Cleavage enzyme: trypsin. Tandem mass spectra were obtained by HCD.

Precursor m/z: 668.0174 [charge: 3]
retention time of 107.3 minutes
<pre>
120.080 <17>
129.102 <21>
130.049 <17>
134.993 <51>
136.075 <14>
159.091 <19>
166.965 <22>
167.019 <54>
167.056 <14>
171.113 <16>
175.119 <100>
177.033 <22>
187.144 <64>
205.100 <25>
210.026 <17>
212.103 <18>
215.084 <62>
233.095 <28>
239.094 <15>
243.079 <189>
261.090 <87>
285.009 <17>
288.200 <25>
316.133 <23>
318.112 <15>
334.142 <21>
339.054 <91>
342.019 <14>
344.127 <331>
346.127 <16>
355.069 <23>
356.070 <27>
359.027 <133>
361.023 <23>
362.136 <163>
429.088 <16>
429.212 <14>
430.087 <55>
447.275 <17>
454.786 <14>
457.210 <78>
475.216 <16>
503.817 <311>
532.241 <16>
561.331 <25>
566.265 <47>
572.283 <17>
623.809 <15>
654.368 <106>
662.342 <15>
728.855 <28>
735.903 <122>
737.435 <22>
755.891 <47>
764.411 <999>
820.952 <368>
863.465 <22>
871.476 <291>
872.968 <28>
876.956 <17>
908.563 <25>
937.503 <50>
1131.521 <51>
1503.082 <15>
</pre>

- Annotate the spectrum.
  175.119 -> y1, 288.200 -> y2, 737.435 -> y7, 447.275 -> y8++, 503.817 -> y9++, 561.331 -> y10++, 654.368 -> y11++, 735.903 -> y12++, 764.411 -> y13++, 820.952 -> y14++, 871.476 -> y15++, 130.049 -> b1, 261.090 -> b2, 362.136 -> b3, 475.216 -> b4, 532.241 -> b5, 755.891 -> y13-NH3++, 243.079 -> b2-H2O, 344.127 -> b3-H2O, 457.210 -> b4-H2O, 233.095 -> a2, 334.142 -> a3, 662.342 -> precursor-NH3+++, 171.113 -> LG internal, 136.075 -> imm(Y), 159.091 -> imm(W)

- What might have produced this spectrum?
  [Acetyl]-SMTLGYWDIRGLAHAIR [secure]

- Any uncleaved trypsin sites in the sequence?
  1 (after R10).